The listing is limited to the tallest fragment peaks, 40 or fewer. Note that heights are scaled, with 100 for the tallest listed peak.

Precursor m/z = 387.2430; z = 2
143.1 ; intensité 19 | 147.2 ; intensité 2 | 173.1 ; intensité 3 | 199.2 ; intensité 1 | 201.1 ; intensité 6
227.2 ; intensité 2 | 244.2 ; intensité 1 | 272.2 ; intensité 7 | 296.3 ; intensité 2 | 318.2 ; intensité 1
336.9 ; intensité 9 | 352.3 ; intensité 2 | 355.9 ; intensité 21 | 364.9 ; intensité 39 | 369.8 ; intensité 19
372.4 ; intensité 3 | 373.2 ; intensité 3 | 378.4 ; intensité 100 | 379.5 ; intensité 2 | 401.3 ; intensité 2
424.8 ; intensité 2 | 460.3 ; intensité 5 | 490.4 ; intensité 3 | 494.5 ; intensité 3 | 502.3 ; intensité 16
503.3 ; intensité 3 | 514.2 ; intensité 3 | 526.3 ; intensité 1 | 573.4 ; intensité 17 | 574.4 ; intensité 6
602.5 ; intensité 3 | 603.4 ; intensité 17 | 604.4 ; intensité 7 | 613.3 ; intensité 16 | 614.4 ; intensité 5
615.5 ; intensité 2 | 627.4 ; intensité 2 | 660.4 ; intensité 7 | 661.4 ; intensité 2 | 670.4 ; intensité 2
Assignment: LSAELIK (weak); alternatively LSAEILK (weak)
Measured neutral mass: 772.471 Da
Peak assignments, taking the likeliest candidate: y(1) +K at 147.2; y(4) +ELI at 502.3; y(5) +A at 573.4; y(6) +S at 660.4; b(2) +LS at 201.1; b(3) +A at 272.2; b(5) +EL at 514.2; a(2) at 173.1; p-H2O²⁺ at 378.4; y(4) isotope at 503.3; y(5) isotope at 574.4; y(6) isotope at 661.4

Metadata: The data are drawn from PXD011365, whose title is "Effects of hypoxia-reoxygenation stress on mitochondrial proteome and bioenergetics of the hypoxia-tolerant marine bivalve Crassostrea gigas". The sample under study is from Magallana gigas. Conditions of this sample: material: gill mitochondria; extract: phosphoprotein-enriched mitochondrial proteins. Protease for the digest: trypsin. Expect fragment mass errors of up to 0.5 m/z.